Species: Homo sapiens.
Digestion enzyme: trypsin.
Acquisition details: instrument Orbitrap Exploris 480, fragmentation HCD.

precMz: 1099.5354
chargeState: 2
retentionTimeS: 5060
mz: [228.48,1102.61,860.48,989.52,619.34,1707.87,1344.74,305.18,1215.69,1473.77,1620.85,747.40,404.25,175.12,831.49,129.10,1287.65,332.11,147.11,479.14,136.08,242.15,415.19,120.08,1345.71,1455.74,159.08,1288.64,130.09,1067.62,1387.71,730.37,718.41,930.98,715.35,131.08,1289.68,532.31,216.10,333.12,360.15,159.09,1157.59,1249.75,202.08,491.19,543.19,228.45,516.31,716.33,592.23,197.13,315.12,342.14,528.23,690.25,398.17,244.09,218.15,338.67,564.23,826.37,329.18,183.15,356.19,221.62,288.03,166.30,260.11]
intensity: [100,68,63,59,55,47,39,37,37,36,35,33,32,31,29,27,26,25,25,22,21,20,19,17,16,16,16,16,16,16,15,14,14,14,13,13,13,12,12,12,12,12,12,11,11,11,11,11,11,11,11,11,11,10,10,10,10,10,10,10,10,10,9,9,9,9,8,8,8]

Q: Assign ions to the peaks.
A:
mz,ion
147.11,y1 +K
305.18,y3 +GT
404.25,y4 +V
532.31,y5 +Q
619.34,y6 +S
747.40,y7 +Q
860.48,y8 +L
989.52,y9 +E
1102.61,y10 +L
1215.69,y11 +L
1344.74,y12 +E
1473.77,y13 +E
1620.85,y14 +F
1707.87,y15 +S
159.08,b2 +GT
360.15,b4 +SN
491.19,b5 +M
129.10,y1-H2O
130.09,y1-NH3
730.37,y7-NH3
1455.74,y13-H2O
342.14,b4-H2O
131.08,a2
202.08,SN internal
216.10,QS internal
242.15,LQ internal
333.12,SNM internal
120.08,immonium F

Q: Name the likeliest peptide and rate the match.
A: GTSNMSFEELLELQSQVGTK - 99%

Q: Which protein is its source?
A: Ribosomal RNA processing protein 36 homolog (RRP36, Q96EU6), residues 44 to 63.

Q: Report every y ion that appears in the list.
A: y1, y3, y4, y5, y6, y7, y8, y9, y10, y11, y12, y13, y14 and y15.

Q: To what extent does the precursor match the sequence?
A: The deviation from the calculated m/z of 1099.5359 is -0.5 ppm.